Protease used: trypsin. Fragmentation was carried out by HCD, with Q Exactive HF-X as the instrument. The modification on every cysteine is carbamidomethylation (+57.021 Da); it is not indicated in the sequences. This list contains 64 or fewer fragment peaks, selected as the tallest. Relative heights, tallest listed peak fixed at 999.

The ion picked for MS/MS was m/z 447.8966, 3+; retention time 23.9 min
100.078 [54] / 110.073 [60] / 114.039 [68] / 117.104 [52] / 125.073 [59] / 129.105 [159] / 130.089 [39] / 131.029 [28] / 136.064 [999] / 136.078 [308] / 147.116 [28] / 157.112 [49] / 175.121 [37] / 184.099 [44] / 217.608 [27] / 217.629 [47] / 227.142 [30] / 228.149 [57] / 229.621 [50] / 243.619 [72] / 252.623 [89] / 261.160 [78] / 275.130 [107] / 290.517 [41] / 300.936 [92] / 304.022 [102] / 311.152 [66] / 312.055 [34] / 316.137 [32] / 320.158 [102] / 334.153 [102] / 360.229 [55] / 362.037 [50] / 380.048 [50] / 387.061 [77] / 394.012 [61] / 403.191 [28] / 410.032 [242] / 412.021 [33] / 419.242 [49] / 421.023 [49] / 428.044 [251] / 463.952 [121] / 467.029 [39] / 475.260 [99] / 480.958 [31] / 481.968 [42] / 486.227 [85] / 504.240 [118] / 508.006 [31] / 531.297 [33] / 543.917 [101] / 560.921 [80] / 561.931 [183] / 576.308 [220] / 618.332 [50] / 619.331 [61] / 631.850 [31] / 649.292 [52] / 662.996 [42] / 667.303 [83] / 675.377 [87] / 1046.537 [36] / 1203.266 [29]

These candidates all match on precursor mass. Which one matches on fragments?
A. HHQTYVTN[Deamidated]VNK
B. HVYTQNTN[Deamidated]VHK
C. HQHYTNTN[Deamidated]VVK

A, which is HHQTYVTN[Deamidated]VNK. Ion matches (b and y): 12 for A, 1 for B and 5 for C.

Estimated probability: 99%
Marked peaks: {"136.078": "immonium Y", "576.308": "y5", "129.105": "y1-H2O", "504.240": "b4", "275.130": "b2", "334.153": "b5^2+", "475.260": "y4", "252.623": "b4^2+", "675.377": "y6", "486.227": "b4-H2O", "667.303": "b5", "261.160": "y2", "243.619": "b4-H2O^2+", "110.073": "immonium H", "360.229": "y3", "649.292": "b5-H2O", "229.621": "y4-NH3^2+", "130.089": "y1-NH3", "403.191": "b3", "147.116": "y1"}